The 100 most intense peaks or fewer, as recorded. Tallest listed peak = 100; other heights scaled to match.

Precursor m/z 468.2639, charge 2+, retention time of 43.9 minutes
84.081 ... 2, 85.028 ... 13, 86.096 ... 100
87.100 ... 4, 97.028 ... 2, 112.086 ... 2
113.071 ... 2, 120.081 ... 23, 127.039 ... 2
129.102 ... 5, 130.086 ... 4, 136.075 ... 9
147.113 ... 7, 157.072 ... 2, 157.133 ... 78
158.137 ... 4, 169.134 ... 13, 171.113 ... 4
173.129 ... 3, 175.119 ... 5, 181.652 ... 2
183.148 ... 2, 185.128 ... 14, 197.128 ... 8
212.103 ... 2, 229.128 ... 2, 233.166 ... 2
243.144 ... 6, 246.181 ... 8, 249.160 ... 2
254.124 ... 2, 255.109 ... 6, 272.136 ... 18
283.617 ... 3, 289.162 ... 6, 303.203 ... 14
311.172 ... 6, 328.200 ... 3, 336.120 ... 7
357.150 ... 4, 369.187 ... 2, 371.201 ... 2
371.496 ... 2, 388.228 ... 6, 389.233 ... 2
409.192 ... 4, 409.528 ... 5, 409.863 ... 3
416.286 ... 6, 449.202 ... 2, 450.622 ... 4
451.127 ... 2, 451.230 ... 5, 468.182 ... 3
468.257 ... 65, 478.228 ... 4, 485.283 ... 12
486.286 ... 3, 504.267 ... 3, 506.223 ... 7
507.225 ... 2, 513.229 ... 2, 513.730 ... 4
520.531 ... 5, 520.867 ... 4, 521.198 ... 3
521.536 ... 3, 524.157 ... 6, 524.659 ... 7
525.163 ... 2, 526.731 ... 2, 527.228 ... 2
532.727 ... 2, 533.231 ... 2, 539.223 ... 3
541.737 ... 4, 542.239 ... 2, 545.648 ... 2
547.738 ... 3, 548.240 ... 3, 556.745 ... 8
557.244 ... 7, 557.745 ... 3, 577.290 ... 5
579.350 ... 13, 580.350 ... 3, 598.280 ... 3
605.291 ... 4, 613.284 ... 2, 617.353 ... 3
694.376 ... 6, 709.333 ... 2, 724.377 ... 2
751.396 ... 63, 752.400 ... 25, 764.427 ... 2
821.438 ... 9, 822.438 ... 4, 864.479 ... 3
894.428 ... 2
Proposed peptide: ALGDYLGVK, probability 99%
Mods: none | Molecular formula: C43H70N10O13 | Bond coverage: 8 of 8 | Precursor neutral mass: 934.513 Da
Annotated peaks: 147.113 = y1 | 246.181 = y2 | 303.203 = y3 | 416.286 = y4 | 579.350 = y5 | 694.376 = y6 | 751.396 = y7 | 864.479 = y8 | 185.128 = b2 | 129.102 = y1-H2O | 130.086 = y1-NH3 | 157.133 = a2 | 171.113 = LG internal | 336.120 = GDY internal | 449.202 = LGDY internal | 84.081 = imm K-NH3 | 86.096 = imm L/I | 136.075 = imm Y | 87.100 = imm L/I M+1 | 158.137 = a2 M+1 | 580.350 = y5 M+1 | 752.400 = y7 M+1

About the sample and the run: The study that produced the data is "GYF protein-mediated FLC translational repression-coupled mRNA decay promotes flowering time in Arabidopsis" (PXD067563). In terms of species, the sample is from Arabidopsis thaliana. Sample details: material: seedlings; time: 1 week old; genotype: wild type; treatment: GFP-Trap pull-down; extract: GFP-Trap immunoprecipitate, on-bead digest. Proteolysis: trypsin. Spectra were acquired by HCD fragmentation; the instrument was Orbitrap Eclipse.